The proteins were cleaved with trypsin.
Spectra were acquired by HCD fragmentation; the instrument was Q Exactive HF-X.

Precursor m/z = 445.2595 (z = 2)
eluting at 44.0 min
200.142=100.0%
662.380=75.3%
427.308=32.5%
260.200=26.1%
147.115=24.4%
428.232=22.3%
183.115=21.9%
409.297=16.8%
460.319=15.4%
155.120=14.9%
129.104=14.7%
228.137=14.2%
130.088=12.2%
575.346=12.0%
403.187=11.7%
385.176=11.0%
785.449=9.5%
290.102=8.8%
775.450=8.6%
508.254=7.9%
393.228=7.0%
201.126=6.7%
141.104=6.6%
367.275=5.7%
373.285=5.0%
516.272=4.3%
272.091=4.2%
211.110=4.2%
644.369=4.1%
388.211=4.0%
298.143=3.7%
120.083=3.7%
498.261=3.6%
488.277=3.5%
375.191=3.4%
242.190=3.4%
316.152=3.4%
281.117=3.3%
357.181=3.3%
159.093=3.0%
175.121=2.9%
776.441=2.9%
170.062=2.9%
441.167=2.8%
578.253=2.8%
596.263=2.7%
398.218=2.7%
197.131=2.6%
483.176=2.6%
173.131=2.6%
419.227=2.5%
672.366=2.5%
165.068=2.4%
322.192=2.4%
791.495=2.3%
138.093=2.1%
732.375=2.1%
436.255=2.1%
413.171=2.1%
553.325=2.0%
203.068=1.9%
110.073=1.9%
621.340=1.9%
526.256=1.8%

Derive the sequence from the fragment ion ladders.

The uncharged mass of the precursor at m/z 445.2595 (2+) is 888.504 Da.

y fragments, read from the C-terminus, starting with one water and one proton (19.018):
y1 147.115: +128.097 = K
y2 260.200: +113.085 = L/I
y3 373.285: +113.085 = L/I
y4 460.319: +87.034 = S
y5 575.346: +115.027 = D
y6 662.380: +87.034 = S
The gap from the last y ion to the whole peptide (MH+) is 227.13, which corresponds to a mass that would fit A + R, or L/I + N, or Q + V

Putting the steps together: [227.13]SDSLLK. This is not a full sequence. L is written for L/I.

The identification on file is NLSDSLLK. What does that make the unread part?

The gap of 227.13 is NL, calculated 227.127.
The peptide's calculated mass is 888.492 Da.

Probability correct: 0.99
Ions assigned:
m/z 129.104: y1-18
m/z 130.088: y1-17
m/z 147.115: y1
m/z 173.131: internal LS-28
m/z 183.115: internal LS-18
m/z 200.142: a2
m/z 201.126: internal LS
m/z 203.068: internal SD
m/z 211.110: b2-17
m/z 228.137: b2
m/z 242.190: y2-18
m/z 260.200: y2
m/z 272.091: internal SDS-18
m/z 290.102: internal SDS
m/z 298.143: b3-17
m/z 316.152: internal LSD
m/z 373.285: y3
m/z 403.187: internal LSDS
m/z 413.171: b4-17
m/z 436.255: p-18(2+)
m/z 460.319: y4
m/z 575.346: y5
m/z 644.369: y6-18
m/z 662.380: y6